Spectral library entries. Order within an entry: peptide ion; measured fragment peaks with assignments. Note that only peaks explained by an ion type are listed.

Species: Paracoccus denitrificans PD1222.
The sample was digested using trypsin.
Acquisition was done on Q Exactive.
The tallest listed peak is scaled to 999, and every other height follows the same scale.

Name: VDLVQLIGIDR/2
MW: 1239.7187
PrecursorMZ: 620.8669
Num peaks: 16
86.097 999 imm. L/I
101.072 70 imm. Q
175.119 239 y1
187.108 80 a2
215.103 196 b2
290.146 79 y2
300.192 62 a3
328.187 391 b3
341.219 75 int. LVQ
427.255 81 b4
460.252 281 y4
573.337 329 y5
686.421 244 y6
797.453 117 y7-NH3
814.479 484 y7
913.548 155 y8
Estimated confidence: 99%

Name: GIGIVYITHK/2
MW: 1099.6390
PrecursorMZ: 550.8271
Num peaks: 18
84.082 112 imm. K-NH3
86.097 999 imm. L/I
110.072 134 imm. H
129.103 124 y1-H2O
130.086 171 y1-NH3
136.076 211 imm. Y
143.118 814 a2
147.113 115 y1
171.113 334 b2
228.135 273 b3
266.162 67 y2-H2O
270.182 74 int. GIV
284.171 99 y2
385.222 138 y3
498.307 56 y4
661.369 163 y5
760.439 218 y6
930.546 130 y8
Estimated confidence: 99%

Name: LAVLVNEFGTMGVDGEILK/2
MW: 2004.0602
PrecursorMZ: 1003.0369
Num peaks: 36
147.113 98 y1
157.134 104 a2
171.113 54 int. AV
185.129 522 b2
185.165 87 int. VL-CO
186.123 85 int. VN-CO
213.160 166 int. VL
214.119 209 int. VN
244.093 113 int. NE
260.197 133 y2
284.197 999 b3
300.154 37 int. GEI
327.204 209 int. LVN
343.164 34 int. VNE
355.271 47 y3-H2O
369.287 193 a4
373.280 44 y3
383.266 212 int. AVLV
391.161 28 int. NEF
397.281 422 b4
456.245 36 int. LVNE
496.352 94 b5
559.347 297 y5
674.371 191 y6
722.411 42 b7-NH3
739.435 52 b7
830.461 252 y8
961.505 161 y9
1062.554 152 y10
1119.575 405 y11
1266.636 404 y12
1377.677 37 y13-H2O
1395.690 175 y13
1492.697 44 y14-NH3
1509.719 578 y14
1608.801 276 y15
Estimated confidence: 99%

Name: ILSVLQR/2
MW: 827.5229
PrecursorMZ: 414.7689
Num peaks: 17
72.082 285 imm. V
84.045 37 imm. Q-NH3
86.097 999 imm. L/I
112.088 10 imm. R-NH3
159.113 24 int. SV-CO
169.098 10 int. SV-H2O
173.129 12 int. LS-CO
175.119 91 y1
187.107 20 int. SV
199.181 243 a2
201.124 28 int. LS
227.176 74 b2
242.150 24 int. LQ
303.179 11 y2
515.328 26 y4
602.363 314 y5
715.447 52 y6
Estimated confidence: 90%

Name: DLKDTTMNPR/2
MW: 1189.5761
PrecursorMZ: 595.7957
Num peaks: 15
84.082 505 imm. K-NH3
86.097 399 imm. L/I
101.108 41 imm. K
175.119 250 y1
201.124 525 a2
244.128 63 int. KD
255.147 142 y2-NH3
272.171 181 y2
472.237 59 b4
481.740 429 y8++
517.252 70 y4
618.303 188 y5
719.352 488 y6
834.377 999 y7
962.469 168 y8
Estimated confidence: 99%